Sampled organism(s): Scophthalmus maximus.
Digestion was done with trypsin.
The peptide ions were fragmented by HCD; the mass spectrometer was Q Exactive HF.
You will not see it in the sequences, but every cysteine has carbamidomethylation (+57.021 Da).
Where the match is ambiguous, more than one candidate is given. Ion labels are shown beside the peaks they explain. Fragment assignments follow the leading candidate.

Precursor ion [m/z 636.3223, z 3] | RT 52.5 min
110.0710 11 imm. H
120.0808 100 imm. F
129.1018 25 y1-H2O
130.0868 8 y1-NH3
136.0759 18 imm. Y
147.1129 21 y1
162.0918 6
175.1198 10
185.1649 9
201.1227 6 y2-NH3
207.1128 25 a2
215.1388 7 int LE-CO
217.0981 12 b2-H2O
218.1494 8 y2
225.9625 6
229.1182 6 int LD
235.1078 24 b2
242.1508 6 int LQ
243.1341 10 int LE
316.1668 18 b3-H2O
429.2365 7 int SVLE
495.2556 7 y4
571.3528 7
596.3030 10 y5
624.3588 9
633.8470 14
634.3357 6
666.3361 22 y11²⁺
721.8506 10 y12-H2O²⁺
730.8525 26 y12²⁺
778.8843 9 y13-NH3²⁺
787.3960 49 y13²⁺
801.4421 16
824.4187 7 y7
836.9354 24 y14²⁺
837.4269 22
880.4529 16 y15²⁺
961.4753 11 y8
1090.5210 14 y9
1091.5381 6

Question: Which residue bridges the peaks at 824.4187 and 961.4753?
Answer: The gap comes to 137.0566. The residue that fits is histidine (H), residue mass 137.0589.

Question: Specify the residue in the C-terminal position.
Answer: Lysine, K.

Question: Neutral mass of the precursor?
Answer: 1905.945 Da, found by subtracting 1.00728 from the m/z and multiplying the difference by 3.

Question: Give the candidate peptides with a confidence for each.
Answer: FSVLELQEHLDTYNAK
Reliability: almost certain